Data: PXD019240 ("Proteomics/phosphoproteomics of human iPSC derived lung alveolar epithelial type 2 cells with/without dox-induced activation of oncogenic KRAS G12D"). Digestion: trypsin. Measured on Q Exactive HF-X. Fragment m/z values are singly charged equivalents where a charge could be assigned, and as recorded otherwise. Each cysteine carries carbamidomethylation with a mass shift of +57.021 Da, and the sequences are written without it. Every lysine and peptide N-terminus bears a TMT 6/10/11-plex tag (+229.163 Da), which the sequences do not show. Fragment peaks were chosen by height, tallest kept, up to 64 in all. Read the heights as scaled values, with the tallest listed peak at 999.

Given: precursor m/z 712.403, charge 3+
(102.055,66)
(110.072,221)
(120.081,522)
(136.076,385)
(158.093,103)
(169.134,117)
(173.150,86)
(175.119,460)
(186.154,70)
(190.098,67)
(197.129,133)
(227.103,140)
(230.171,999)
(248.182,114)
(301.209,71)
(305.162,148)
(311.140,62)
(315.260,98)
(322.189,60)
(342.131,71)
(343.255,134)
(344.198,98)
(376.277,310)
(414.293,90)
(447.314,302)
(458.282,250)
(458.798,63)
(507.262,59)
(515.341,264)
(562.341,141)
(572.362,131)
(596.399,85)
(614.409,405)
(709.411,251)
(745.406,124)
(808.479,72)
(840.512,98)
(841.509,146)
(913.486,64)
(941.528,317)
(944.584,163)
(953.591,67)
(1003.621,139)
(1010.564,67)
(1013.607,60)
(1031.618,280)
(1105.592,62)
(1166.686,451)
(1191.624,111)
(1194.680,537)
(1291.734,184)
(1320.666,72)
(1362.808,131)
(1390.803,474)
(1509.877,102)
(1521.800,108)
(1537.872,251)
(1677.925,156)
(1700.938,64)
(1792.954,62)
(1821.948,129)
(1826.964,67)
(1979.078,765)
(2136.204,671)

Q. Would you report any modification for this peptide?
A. No, there is none to report.

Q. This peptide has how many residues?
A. 13 residues.

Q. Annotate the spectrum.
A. 102.06 = imm E; 120.08 = imm F; 136.08 = imm Y; 158.09 = y1-NH3; 175.12 = y1; 230.17 = tag ion; 305.16 = y2-NH3; 315.26 = a1; 322.19 = y2; 343.26 = b1; 344.20 = internal PVF; 458.28 = b2; 507.26 = internal YPVF; 745.41 = y5; 941.53 = y7; 944.58 = b4; 1003.62 = a5; 1013.61 = b5-H2O; 1031.62 = b5; 1166.69 = a6; 1191.62 = y9; 1194.68 = b6; 1291.73 = b7; 1320.67 = y10; 1362.81 = a8; 1390.80 = b8; 1509.88 = a9; 1537.87 = b9; 1677.93 = y11; 1700.94 = b10; 1792.95 = y12

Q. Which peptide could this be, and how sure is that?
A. {"LDKESYPVFYLFR": 0.99}

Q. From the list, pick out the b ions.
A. b1, b2, b4, b5, b6, b7, b8, b9 and b10.